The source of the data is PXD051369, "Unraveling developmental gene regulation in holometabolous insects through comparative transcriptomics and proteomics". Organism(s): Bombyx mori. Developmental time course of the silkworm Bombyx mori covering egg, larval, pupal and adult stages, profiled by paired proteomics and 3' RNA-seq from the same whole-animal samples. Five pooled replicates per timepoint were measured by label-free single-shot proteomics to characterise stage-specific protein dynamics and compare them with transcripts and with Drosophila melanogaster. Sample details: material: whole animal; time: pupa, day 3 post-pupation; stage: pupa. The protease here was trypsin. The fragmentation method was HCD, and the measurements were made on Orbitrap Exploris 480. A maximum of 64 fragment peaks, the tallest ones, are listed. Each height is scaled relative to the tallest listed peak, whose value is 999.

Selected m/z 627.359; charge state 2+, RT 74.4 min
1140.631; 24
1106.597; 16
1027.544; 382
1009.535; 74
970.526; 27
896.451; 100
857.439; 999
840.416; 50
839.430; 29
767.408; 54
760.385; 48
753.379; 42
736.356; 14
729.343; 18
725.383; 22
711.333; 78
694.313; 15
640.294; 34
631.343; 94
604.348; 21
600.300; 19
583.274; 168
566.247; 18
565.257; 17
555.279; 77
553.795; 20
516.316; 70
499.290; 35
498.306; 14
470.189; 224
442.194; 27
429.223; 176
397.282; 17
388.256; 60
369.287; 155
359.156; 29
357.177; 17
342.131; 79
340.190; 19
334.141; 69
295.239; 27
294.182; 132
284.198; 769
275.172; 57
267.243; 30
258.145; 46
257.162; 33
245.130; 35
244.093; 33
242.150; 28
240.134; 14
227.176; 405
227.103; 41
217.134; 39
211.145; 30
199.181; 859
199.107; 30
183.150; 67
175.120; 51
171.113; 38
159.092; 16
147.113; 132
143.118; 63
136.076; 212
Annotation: 143.118 [int IG-CO] | 147.113 [y(1)] | 171.113 [int IG] | 183.150 [int LP-CO] | 199.107 [int PE-CO] | 199.181 [a(2)] | 211.145 [int LP] | 227.103 [int PE] | 227.176 [b(2)] | 242.150 [int QI] | 244.093 [int DQ] | 257.162 [y(2)-H2O] | 258.145 [y(2)-NH3] | 275.172 [y(2)] | 284.198 [b(3)] | 340.190 [int LPE] | 342.131 [int PED] | 357.177 [int DQI] | 369.287 [a(4)] | 388.256 [y(3)] | 397.282 [b(4)] | 429.223 [y(7)++] | 470.189 [int PEDQ] | 498.306 [y(4)-H2O] | 499.290 [y(4)-NH3] | 516.316 [y(4)] | 583.274 [int PEDQI] | 631.343 [y(5)] | 711.333 [int PEDQIQ] | 760.385 [y(6)] | 839.430 [y(7)-H2O] | 840.416 [y(7)-NH3] | 857.439 [y(7)] | 970.526 [y(8)] | 1009.535 [y(9)-H2O] | 1027.544 [y(9)] | 1140.631 [y(10)]
Putative peptide: LIGLPEDQIQK (confidence 99%)
Modifications: none | Monoisotopic mass: 1252.7027 Da | Bond coverage: 10 of 10 | From protein: Cytosolic fatty-acid binding proteins domain-containing protein (101743891, A0A8R2APJ8) | Protein positions: 22-32 | Species: Bombyx mori | Stretches of unproven order: none